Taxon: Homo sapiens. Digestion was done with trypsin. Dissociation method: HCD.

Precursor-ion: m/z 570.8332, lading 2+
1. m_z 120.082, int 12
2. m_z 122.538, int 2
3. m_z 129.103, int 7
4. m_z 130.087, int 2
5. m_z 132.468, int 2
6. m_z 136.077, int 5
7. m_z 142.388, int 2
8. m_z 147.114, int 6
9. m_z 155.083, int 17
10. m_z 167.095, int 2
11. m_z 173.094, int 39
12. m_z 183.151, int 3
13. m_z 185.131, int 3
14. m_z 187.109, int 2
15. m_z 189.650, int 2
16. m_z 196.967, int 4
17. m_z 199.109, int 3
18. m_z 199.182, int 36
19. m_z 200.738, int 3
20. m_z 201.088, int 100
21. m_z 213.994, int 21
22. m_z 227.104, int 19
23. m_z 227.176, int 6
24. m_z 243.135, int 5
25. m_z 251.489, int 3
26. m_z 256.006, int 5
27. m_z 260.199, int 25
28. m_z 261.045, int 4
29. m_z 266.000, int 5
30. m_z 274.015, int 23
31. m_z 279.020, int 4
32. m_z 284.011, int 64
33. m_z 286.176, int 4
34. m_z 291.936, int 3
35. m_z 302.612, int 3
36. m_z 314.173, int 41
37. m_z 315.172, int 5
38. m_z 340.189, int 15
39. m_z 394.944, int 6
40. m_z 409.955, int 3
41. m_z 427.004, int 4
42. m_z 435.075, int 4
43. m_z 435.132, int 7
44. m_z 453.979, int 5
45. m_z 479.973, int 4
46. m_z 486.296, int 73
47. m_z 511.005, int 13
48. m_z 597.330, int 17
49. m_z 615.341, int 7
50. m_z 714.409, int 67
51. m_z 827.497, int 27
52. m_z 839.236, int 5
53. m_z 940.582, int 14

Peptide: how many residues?
The peptide has 10 residues.

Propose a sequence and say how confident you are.
AELIVQ(+0.98)PELK, probability 99%

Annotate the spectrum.
129.103  y1-H2O
130.087  y1-NH3
147.114  y1
173.094  a2
199.109  internal-Q(+0.98)P-CO
199.182  internal-LI-CO
201.088  b2
227.104  internal-Q(+0.98)P
227.176  internal-LI
243.135  internal-EL
260.199  y2
286.176  a3
314.173  b3
340.189  internal-PEL
486.296  y4
597.330  y5-H2O
615.341  y5
714.409  y6
827.497  y7
940.582  y8